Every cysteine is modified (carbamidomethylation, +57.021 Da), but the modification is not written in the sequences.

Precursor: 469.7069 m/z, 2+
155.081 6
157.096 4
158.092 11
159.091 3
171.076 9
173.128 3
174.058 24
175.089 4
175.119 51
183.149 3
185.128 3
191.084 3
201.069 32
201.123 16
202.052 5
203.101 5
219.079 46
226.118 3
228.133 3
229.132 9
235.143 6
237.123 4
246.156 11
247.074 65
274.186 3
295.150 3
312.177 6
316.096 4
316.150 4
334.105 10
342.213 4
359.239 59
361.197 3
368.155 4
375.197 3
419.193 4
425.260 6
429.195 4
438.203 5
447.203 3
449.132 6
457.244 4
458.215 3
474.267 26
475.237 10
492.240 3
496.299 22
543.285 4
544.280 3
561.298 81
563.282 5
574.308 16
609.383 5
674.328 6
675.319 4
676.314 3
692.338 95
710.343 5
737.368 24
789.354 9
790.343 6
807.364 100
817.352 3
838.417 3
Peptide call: MDMSDIAR
How sure: 99%
Calculated mass: 937.3997 Da
Error: -0.5 ppm
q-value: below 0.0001
Protein match: Pyrroline-5-carboxylate reductase (proC, A0A850LI18)
Position in protein: 1-8
Neutral mass: 937.399 Da
Residues the ladder does not order: none
Fragment assignments: 175.119 [y1] | 246.156 [y2] | 359.239 [y3] | 474.267 [y4] | 561.298 [y5] | 692.338 [y6] | 807.364 [y7] | 247.074 [b2] | 158.092 [y1-NH3] | 229.132 [y2-NH3] | 342.213 [y3-NH3] | 457.244 [y4-NH3] | 543.285 [y5-H2O] | 674.328 [y6-H2O] | 789.354 [y7-H2O] | 790.343 [y7-NH3] | 219.079 [a2] | 185.128 [IA internal] | 316.096 [DMS-H2O internal] | 316.150 [SDI internal] | 334.105 [DMS internal] | 449.132 [DMSD internal]

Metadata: Organisms in this study: Alteromonas macleodii and Ruegeria pomeroyi DSS-3. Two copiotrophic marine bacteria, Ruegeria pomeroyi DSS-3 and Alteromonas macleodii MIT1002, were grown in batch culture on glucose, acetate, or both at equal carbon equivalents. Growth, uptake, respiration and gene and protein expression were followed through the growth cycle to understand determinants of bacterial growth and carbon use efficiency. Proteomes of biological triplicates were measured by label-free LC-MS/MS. Recorded for this sample: strain: DSS-3; material: cells; medium: acetate. For digestion, trypsin was used. Acquired on Orbitrap Fusion.